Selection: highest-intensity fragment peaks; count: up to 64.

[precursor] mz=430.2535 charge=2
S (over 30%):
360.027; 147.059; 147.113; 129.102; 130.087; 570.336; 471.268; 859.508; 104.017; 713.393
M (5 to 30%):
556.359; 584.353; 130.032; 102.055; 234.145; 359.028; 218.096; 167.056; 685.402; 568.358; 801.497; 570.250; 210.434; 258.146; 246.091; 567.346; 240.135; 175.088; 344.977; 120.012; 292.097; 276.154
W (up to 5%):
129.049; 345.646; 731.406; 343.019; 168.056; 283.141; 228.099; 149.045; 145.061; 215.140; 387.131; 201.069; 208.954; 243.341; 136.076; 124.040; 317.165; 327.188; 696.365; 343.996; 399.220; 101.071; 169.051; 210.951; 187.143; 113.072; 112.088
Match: NLSRLEK
Match confidence: 50%
Precursor neutral mass: 858.492 Da
Fragment annotation: 147.113 = y1, 129.102 = y1-18, 130.087 = y1-17, 471.268 = b4, 713.393 = b6, 556.359 = a5, 584.353 = b5, 102.055 = Imm-E, 685.402 = a6, 258.146 = y2-18, 276.154 = y2, 696.365 = b6-17, 112.088 = Imm-R-17

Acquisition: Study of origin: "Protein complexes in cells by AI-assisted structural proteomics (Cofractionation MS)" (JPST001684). Sample organism: Bacillus subtilis subsp. subtilis str. 168. The sample: strain: 168. Protease for the digest: trypsin. Acquired on Q Exactive.